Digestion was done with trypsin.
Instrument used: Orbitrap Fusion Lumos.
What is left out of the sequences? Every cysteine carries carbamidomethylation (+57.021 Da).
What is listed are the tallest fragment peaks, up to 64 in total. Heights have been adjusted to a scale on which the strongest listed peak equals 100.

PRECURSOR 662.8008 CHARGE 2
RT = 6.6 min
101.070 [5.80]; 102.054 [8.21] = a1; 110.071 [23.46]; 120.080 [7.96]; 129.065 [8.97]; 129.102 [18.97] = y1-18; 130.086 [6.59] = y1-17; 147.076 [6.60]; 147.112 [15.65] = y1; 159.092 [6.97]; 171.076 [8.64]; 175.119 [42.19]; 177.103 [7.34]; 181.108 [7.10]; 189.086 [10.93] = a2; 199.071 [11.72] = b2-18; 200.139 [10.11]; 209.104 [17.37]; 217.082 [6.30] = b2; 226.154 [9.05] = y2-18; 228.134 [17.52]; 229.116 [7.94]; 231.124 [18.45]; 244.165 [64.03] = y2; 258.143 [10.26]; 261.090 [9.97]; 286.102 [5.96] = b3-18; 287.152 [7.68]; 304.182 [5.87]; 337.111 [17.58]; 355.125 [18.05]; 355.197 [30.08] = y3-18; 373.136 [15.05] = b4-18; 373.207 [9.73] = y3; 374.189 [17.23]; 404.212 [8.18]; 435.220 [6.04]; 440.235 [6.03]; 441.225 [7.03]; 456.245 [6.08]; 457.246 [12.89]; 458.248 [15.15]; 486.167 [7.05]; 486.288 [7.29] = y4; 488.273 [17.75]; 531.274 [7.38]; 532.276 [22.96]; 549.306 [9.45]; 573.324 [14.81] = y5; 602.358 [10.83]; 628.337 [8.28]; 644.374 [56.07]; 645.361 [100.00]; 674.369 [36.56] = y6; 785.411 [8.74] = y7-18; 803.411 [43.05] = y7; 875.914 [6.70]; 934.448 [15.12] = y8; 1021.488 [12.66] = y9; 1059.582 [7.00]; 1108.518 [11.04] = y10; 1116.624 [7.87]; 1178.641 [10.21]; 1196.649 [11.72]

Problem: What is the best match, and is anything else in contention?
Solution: {"ESSSMETSIEPK": 0.99}

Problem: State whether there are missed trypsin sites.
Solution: Missed cleavages: none.

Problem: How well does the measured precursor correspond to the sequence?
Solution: The theoretical value, m/z 662.8005, yields a relative error of +0.5 ppm.

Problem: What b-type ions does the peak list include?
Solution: b2.